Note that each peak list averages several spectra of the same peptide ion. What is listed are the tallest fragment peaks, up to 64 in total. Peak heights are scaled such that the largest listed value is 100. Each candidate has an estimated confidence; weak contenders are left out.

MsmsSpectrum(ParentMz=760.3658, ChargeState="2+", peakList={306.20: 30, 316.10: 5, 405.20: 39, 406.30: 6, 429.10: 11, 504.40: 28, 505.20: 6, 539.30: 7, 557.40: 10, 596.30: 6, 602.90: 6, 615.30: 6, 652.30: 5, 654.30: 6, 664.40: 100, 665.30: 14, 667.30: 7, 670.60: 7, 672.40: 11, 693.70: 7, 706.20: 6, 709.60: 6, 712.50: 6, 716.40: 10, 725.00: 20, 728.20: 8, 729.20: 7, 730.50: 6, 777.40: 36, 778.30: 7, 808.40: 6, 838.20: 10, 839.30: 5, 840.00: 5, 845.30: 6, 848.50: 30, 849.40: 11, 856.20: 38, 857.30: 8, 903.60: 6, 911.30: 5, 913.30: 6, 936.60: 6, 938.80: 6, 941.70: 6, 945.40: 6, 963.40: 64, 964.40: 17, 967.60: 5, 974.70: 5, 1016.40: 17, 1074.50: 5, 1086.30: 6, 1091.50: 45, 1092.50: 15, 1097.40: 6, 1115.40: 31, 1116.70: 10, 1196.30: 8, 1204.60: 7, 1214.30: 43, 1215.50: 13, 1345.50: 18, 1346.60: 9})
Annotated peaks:
- 306.20: y2
- 316.10: b3
- 405.20: y3
- 406.30: y3 isotope
- 429.10: b4
- 504.40: y4
- 505.20: y4 isotope
- 539.30: b5-H2O
- 557.40: b5
- 602.90: y10^2
- 654.30: b6-H2O
- 664.40: y5
- 665.30: y5 isotope
- 667.30: y11^2
- 672.40: b6
- 725.00: y12^2
- 777.40: y6
- 778.30: y6 isotope
- 838.20: b8-H2O
- 848.50: y7
- 849.40: y7 isotope
- 856.20: b8
- 857.30: b8 isotope
- 945.40: y8-H2O
- 963.40: y8
- 964.40: y8 isotope
- 1016.40: b9
- 1074.50: y9-NH3
- 1091.50: y9
- 1092.50: y9 isotope
- 1097.40: b10-H2O
- 1115.40: b10
- 1204.60: y10
- 1214.30: b11
- 1215.50: b11 isotope
- 1345.50: b12
- 1346.60: b12 isotope
Call: ADELQDALC[+57.0215]VVMR
ID confidence: 0.99
Mods: carbamidomethylation on C9
Calculated monoisotopic mass: 1518.7170 Da
Share of listed intensity explained: 81%
From protein: Phospho-2-dehydro-3-deoxyheptonate aldolase, tyrosine-inhibited (aro4, Q9UT09)
Protein's organism: Schizosaccharomyces pombe

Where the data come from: The analysed material came from Schizosaccharomyces pombe. The peptide ions were fragmented by CID. Fragment masses are of low resolution, good to about 0.5 m/z.